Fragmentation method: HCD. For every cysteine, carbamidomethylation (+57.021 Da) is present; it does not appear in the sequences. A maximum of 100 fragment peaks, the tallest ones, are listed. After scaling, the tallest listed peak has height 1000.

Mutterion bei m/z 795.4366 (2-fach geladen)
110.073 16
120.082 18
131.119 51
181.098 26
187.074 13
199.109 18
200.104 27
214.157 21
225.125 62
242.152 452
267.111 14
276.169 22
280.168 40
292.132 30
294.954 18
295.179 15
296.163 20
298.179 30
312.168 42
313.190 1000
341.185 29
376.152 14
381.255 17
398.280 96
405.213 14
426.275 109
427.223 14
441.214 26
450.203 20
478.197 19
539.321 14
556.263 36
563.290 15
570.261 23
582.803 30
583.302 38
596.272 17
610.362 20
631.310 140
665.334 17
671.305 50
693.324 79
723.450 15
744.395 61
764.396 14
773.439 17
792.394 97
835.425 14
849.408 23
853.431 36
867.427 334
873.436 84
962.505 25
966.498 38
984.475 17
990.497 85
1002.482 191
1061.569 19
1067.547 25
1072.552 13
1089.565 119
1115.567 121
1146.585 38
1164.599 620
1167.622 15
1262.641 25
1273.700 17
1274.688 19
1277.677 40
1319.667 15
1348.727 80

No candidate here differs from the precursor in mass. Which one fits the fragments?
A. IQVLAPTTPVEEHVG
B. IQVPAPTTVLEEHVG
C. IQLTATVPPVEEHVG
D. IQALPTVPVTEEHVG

D: IQALPTVPVTEEHVG. The counts of b and y ions that match are 7 for A, 5 for B, 6 for C and 15 for D.

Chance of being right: 0.99
Assignments: [(312.17, "y3"), (441.21, "y4"), (570.26, "y5"), (671.31, "y6"), (867.43, "y8"), (966.50, "y9"), (1067.55, "y10"), (1164.60, "y11"), (582.80, "y11++"), (1277.68, "y12"), (1348.73, "y13"), (242.15, "b2"), (313.19, "b3"), (426.28, "b4"), (723.45, "b7"), (1146.59, "y11-H2O"), (225.13, "b2-NH3"), (295.18, "b3-H2O"), (296.16, "b3-NH3"), (214.16, "a2"), (398.28, "a4"), (181.10, "int(PT-H2O)"), (199.11, "int(PT)"), (200.10, "int(QA)"), (267.11, "int(EH)"), (280.17, "int(PTV-H2O)"), (298.18, "int(PTV)"), (427.22, "int(PVTE)"), (556.26, "int(PVTEE)"), (693.32, "int(PVTEEH)"), (110.07, "imm. H"), (583.30, "y11++ isotope")]